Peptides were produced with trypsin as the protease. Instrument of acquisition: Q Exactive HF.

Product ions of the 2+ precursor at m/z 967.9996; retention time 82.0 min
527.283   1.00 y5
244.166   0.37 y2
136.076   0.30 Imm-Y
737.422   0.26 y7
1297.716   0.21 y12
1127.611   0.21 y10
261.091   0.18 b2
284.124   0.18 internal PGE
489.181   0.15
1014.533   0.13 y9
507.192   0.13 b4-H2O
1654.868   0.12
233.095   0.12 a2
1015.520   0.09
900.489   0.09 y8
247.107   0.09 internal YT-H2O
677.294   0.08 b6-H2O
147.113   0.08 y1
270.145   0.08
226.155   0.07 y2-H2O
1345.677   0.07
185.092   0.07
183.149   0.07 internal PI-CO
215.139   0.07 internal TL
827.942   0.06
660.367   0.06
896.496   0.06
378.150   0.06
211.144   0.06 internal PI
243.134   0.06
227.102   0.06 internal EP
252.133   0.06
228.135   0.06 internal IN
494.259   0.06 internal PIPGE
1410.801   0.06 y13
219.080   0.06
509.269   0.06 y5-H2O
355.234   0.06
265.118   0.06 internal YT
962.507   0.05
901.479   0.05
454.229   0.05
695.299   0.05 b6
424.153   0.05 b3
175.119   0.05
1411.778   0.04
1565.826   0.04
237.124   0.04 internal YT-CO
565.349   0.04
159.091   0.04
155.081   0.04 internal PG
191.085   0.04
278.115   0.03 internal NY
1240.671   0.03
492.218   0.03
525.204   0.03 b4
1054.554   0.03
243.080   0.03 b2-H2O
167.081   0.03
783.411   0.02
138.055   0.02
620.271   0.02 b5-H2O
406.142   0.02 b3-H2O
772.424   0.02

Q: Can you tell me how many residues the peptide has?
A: 17 residues long.

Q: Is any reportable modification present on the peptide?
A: None.

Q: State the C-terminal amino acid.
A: It is lysine (K).

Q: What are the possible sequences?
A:
1) EMYTLGIINYPIPGEPK (prob. 0.99)

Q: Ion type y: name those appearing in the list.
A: y1, y2, y5, y7, y8, y9, y10, y12 and y13.

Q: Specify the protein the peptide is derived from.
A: Actin-related protein 2/3 complex subunit 3 (DPMN_010265, A0A9D4MYH8), residues 93 to 109.

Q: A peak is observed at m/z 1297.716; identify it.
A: What appears at m/z 1297.716 is y12, namely the last 12 residues (GIINYPIPGEPK), charge 1+.